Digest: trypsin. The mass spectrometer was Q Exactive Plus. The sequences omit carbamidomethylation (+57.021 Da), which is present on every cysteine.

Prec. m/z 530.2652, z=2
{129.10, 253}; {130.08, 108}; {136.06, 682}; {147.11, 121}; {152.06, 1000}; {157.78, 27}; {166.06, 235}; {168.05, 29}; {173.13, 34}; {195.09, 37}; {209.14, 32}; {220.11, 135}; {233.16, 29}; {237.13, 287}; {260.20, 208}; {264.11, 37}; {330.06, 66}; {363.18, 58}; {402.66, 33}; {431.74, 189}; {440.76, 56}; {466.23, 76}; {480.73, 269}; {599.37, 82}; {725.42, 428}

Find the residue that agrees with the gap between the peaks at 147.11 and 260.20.
Peak-to-peak difference 113.09; matches leucine or isoleucine (L/I), residue mass 113.08.

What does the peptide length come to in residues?
Peptide length = 9 residues.

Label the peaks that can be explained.
147.11 → y1
260.20 → y2
599.37 → y5
480.73 → y8(2+)
237.13 → b2
129.10 → y1-H2O
130.08 → y1-NH3
725.42 → y7-H3PO4
431.74 → y8-H3PO4(2+)
363.18 → b4-H3PO4
209.14 → a2

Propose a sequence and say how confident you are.
VHGS[+79.9663]PLELK
Probability correct: 99%
Next best: none in contention

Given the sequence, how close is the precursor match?
From the calculated m/z, 530.2654, an error of -0.3 ppm follows.

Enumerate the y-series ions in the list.
y1, y2, y5 and y8.

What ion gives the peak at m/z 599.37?
m/z 599.37 is identified as y5, representing the last 5 residues (PLELK), charge 1+.